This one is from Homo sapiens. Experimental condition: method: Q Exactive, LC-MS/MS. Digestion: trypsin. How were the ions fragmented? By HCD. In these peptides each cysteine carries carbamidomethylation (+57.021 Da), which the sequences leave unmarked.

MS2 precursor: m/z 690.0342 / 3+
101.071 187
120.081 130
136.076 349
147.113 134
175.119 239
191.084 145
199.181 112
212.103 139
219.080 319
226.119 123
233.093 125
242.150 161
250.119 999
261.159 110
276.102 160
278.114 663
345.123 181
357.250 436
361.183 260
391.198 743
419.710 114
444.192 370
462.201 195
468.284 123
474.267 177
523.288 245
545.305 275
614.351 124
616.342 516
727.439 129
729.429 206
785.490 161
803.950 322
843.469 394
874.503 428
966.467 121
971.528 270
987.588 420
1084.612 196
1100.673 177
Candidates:
* M[+15.9949]AGSVPPSLQLQNLAALGER, secure
PTMs: oxidation on M1
Elemental formula: C88H150N26O29S
Calculated mass: 2067.0783 Da
Precursor error: +1.2 ppm
Share of listed intensity explained: 48%
From protein: Aspartate dehydrogenase domain-containing protein (ASPDH, A6ND91)
Position in protein: 47-66
Measured neutral mass: 2067.081 Da
Assignments: imm(Q) at 101.071, y1 at 175.119, a2 at 191.084, b3-CH4SO at 212.103, b2 at 219.080, LQ internal at 242.150, b3 at 276.102, b4-H2O at 345.123, y3 at 361.183, b5-H2O at 444.192, b5 at 462.201, y4 at 474.267, PPSLQ internal at 523.288, y5 at 545.305, y6 at 616.342, y7 at 729.429, y15++ at 803.950, y8 at 843.469, b10-H2O at 966.467, y9 at 971.528, y10 at 1084.612